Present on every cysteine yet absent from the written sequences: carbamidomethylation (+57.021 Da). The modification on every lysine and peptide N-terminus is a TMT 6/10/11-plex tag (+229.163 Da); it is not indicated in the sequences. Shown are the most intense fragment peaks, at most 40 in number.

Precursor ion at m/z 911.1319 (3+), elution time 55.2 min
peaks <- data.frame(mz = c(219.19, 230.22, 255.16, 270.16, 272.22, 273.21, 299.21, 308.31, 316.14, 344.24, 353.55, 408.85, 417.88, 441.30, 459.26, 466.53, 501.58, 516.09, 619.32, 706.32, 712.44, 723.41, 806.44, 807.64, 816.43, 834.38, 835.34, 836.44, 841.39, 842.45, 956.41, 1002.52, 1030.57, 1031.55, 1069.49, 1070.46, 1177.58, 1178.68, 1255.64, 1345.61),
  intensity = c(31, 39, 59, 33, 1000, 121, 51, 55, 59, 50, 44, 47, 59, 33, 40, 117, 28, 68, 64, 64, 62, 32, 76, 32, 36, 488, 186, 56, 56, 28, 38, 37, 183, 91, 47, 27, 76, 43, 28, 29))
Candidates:
* TQCSQPVFVSISVIDEPDLDPR (99%)
Chemical formula: C116[13C]4H192N29[15N]O40S | Precursor error: +0.0 ppm | Protein match: Cadherin-related family member 2 (Cdhr2, E9Q7P9) | Measured neutral mass: 2730.374 Da | Order not shown by the fragments: T1-Q2, V9-I11, S12-V13, D18-D20, P21-R22
Ions assigned: y2 +PR 272.22; y5++ +DLD 308.31; y6 +P 712.44; y7 +E 841.39; y8 +D 956.41; y9 +I 1069.49; y11 +SV 1255.64; b2 +TQ 459.26; b3 +C 619.32; b4 +S 706.32; b5 +Q 834.38; b6++ +P 466.53; b7 +V 1030.57; b8 +F 1177.58; y2-NH3 255.16; b2-H2O 441.30; b5-H2O 816.43; b10-H2O 1345.61; a5 806.44; a7 1002.52; b5 13C 835.34; b7 13C 1031.55; y9 13C 1070.46; b8 13C 1178.68

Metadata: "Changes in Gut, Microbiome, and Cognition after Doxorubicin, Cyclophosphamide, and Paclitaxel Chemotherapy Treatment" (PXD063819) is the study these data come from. Sample from Mus musculus. Mice were treated with chemotherapy (doxorubicin, cyclophosphamide and paclitaxel) to relate intestinal inflammation, gut microbiome changes and cognitive changes. Proteins were quantified in one TMT multiplex combining treated and control samples, split into basic-pH super-fractions. Proteins were digested with trypsin. For these measurements the instrument was Orbitrap Eclipse. Low-resolution MS/MS; allow 0.5 m/z on fragment masses.